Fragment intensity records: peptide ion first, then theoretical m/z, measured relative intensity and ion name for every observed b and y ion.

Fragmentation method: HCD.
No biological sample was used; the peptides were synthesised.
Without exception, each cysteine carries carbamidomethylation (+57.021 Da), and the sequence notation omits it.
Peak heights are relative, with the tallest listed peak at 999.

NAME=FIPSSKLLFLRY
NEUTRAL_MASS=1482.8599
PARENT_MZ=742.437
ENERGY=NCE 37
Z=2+
# peak_mz,I(rel),label
1223.715,999,y10
1126.662,367,y9
1039.630,306,y8
952.598,171,y7
886.540,40,b8
824.503,658,y6
773.456,68,b7
711.419,600,y5
668.903,14,y11^2
660.372,12,b6
612.361,353,y10^2
598.335,296,y4
563.835,82,y9^2
520.319,38,y8^2
476.803,42,y7^2
451.266,79,y3
338.182,58,y2
261.160,105,b2
182.081,32,y1
$$$$

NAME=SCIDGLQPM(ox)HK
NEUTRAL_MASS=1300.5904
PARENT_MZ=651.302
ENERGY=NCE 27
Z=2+
# peak_mz,I(rel),label
1155.492,51,b10
1054.535,523,y9
941.451,735,y8
826.424,419,y7
774.345,83,b7
769.403,77,y6
656.318,135,y5
646.286,125,b6
607.786,114,y10^2
533.202,64,b5
528.260,883,y4
527.771,184,y9^2
476.181,128,b4
471.229,33,y8^2
431.207,34,y3
413.716,20,y7^2
361.154,120,b3
284.172,110,y2
248.070,999,b2
147.113,54,y1
$$$$

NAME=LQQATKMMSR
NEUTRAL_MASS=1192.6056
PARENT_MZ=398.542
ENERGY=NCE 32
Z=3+
# peak_mz,I(rel),label
952.470,23,y8
824.412,307,y7
753.375,359,y6
652.327,368,y5
542.293,17,b5
540.768,35,y9^2
524.232,999,y4
510.254,20,b9^2
476.739,44,y8^2
441.246,16,b4
412.710,127,y7^2
393.191,496,y3
377.191,119,y6^2
370.208,19,b3
326.667,109,y5^2
262.151,182,y2
242.150,148,b2
175.119,351,y1
$$$$